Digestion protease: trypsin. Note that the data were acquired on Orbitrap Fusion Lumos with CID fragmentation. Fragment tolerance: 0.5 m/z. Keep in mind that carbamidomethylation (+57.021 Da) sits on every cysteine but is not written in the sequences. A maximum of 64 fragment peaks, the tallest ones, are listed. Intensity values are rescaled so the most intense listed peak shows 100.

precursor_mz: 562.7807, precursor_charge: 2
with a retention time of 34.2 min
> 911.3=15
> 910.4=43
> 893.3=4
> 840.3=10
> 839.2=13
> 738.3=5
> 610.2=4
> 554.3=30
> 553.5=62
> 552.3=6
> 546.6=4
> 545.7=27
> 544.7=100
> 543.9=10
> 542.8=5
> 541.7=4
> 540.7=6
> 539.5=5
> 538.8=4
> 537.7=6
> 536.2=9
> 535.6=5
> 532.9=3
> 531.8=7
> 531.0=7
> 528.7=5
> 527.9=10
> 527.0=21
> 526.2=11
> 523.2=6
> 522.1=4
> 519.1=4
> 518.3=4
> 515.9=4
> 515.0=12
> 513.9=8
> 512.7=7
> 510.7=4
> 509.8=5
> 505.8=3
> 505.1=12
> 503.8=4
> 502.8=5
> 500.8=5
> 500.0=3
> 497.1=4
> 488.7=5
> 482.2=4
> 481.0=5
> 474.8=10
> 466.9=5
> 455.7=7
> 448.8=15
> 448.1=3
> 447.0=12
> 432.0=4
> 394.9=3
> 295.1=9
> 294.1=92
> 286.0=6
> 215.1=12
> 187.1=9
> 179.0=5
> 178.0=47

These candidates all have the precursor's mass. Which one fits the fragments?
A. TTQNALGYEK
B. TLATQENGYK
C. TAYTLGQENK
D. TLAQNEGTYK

Choose B, TLATQENGYK.

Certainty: very high, 99%
Ions assigned:
187.1: a2
215.1: b2
286.0: b3
481.0: y4
515.0: b5
515.9: b5 iso1
553.5: precursor-H2O^2
610.2: y5
738.3: y6
839.2: y7
893.3: y8-NH3
910.4: y8
911.3: y8 iso1